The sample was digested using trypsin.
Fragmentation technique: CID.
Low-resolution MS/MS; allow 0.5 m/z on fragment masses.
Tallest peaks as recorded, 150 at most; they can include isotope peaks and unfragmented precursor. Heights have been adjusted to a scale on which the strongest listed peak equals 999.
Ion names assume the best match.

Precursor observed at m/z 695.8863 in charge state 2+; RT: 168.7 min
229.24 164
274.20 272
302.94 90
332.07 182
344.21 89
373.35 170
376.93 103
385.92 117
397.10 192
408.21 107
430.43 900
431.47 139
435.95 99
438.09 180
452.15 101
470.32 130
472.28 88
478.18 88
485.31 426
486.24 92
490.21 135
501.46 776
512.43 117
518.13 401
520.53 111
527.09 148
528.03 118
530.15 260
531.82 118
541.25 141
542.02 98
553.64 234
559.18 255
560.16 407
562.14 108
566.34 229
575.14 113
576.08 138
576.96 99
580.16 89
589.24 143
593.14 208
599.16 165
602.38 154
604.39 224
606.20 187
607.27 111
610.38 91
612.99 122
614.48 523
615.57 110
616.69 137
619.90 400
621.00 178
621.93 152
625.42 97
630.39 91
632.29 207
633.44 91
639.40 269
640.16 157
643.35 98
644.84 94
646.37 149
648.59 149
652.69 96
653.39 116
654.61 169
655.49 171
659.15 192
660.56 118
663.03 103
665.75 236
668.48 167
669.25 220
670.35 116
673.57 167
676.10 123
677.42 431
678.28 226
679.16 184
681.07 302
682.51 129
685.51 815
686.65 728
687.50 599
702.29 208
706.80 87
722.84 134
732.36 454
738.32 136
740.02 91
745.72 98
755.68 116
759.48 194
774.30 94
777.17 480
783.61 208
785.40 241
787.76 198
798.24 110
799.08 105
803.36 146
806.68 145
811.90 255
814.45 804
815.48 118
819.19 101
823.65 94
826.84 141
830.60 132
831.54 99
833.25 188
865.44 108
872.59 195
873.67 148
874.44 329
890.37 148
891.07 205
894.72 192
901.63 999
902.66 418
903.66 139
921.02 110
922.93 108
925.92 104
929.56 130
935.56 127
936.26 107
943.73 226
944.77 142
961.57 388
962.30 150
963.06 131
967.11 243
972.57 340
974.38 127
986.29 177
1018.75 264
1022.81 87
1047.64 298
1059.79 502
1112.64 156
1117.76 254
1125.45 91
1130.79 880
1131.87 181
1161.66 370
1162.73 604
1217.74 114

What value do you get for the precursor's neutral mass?
1389.758 Da [(m/z − 1.00728) × 2].

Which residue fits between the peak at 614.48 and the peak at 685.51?
Subtraction gives 71.03, which matches the residue mass of alanine (A) (71.04).

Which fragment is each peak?
- 274.20: y2
- 373.35: y3
- 430.43: y4
- 431.47: y4 isotope
- 472.28: b5-H2O
- 490.21: b5
- 501.46: y5
- 614.48: y6
- 615.57: y6 isotope
- 685.51: y7
- 759.48: b8-H2O
- 814.45: y8
- 815.48: y8 isotope
- 901.63: y9
- 902.66: y9 isotope
- 961.57: b10
- 972.57: y10
- 1059.79: y11
- 1117.76: b12
- 1130.79: y12
- 1131.87: y12 isotope

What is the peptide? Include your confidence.
IFASASEALAGVVR
Match confidence: 99%

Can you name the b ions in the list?
b5, b10 and b12.

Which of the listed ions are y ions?
y2, y3, y4, y5, y6, y7, y8, y9, y10, y11 and y12.

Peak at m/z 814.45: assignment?
m/z 814.45 is labelled y8, which refers to the last 8 residues (EALAGVVR), charge 1+.